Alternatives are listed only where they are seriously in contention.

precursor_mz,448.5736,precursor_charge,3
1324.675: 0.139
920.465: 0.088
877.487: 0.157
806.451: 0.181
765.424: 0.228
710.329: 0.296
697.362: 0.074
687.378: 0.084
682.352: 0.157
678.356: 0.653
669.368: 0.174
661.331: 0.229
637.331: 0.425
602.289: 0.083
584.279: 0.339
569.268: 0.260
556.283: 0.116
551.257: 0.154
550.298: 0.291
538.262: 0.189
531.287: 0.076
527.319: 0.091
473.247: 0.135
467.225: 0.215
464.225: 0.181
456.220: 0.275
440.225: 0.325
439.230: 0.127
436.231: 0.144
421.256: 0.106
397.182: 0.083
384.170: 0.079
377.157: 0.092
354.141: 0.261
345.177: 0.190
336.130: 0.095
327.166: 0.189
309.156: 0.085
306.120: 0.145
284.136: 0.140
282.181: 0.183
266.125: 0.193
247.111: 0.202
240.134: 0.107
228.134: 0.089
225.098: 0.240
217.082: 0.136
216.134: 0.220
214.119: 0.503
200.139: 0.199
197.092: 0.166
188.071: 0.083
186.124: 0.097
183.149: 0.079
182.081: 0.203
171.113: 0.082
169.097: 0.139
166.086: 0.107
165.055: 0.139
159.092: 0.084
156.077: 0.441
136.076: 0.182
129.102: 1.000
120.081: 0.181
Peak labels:
y1 +F: 166.086
y3 +RV: 421.256
y4 +E: 550.298
y5 +Q: 678.356
y6 +K: 806.451
y7 +A: 877.487
b2 +HS: 225.098
b3 +E: 354.141
b4 +I: 467.225
b5 +A: 538.262
y5-17: 661.331
b3-18: 336.130
a4: 439.230
immonium F: 120.081
First choice: HSEIAKQERVF - 99%
Molecular formula: C59H94N18O18
Share of listed intensity explained: 24%
Bonds covered: 8 of 10
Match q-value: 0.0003
Organism: Caenorhabditis elegans
Measured neutral mass: 1342.699 Da
Order not fixed by the main ion series: H1-S2, R9-V10

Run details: The material is from Caenorhabditis elegans. Experimental condition: strain: syp-4::ha(ie29); gfp::cosa-1(meIs8); genotype: HA-tagged SYP-4, GFP-tagged COSA-1; material: meiotic nuclei from germline; time: young adult (48 hours after L1); medium: peptone-enriched nematode growth medium with E. coli OP50; treatment: bait: anti-HA antibody (SYP-4::HA); extract: anti-HA immunoprecipitation, in-gel digestion. The proteins had been digested by chymotrypsin.